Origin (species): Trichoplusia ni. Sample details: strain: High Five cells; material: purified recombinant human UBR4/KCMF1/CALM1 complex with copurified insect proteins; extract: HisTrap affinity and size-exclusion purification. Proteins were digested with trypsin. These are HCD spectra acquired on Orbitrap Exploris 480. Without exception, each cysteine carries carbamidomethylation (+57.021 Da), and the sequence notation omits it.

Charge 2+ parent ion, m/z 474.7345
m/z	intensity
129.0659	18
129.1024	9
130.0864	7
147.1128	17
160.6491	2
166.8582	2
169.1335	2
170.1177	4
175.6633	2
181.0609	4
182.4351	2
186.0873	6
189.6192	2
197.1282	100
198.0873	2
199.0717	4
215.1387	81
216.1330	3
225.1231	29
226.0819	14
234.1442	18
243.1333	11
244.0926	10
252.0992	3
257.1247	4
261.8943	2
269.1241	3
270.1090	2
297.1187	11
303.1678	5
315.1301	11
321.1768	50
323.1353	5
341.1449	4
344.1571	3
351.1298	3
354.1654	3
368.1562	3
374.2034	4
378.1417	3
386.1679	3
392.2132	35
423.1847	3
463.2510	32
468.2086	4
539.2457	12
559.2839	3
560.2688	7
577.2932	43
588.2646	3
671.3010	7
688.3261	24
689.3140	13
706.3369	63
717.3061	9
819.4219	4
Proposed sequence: EIENAASSK
ID confidence: almost certain, 99%
Elemental formula: C38H65N11O17
Theoretical neutral mass: 947.4560 Da
Error: -1.6 ppm
Source protein: Ataxin-2-like protein (LOC113495904, A0A7E5VQT9)
Location: 228-236
Taxon: Trichoplusia ni
Precursor neutral mass: 947.454 Da
Specificity: one end was not made by the enzyme
Order taken from the database: none
Peak assignments:
129.0659	18	?
129.1024	9	y1-H2O
130.0864	7	y1-NH3
147.1128	17	y1
160.6491	2	?
166.8582	2	?
169.1335	2	?
170.1177	4	?
175.6633	2	?
181.0609	4	?
182.4351	2	?
186.0873	6	NA internal
189.6192	2	?
197.1282	100	?
198.0873	2	?
199.0717	4	?
215.1387	81	a2
216.1330	3	y2-H2O
225.1231	29	b2-H2O
226.0819	14	EN-H2O internal
234.1442	18	y2
243.1333	11	b2
244.0926	10	EN internal
252.0992	3	?
257.1247	4	NAA internal
261.8943	2	?
269.1241	3	?
270.1090	2	?
297.1187	11	ENA-H2O internal
303.1678	5	y3-H2O
315.1301	11	ENA internal
321.1768	50	y3
323.1353	5	?
341.1449	4	?
344.1571	3	NAAS internal
351.1298	3	?
354.1654	3	b3-H2O
368.1562	3	?
374.2034	4	y4-H2O
378.1417	3	?
386.1679	3	ENAA internal
392.2132	35	y4
423.1847	3	?
463.2510	32	y5
468.2086	4	b4-H2O
539.2457	12	b5-H2O
559.2839	3	y6-H2O
560.2688	7	y6-NH3
577.2932	43	y6
588.2646	3	?
671.3010	7	?
688.3261	24	y7-H2O
689.3140	13	y7-NH3
706.3369	63	y7
717.3061	9	?
819.4219	4	y8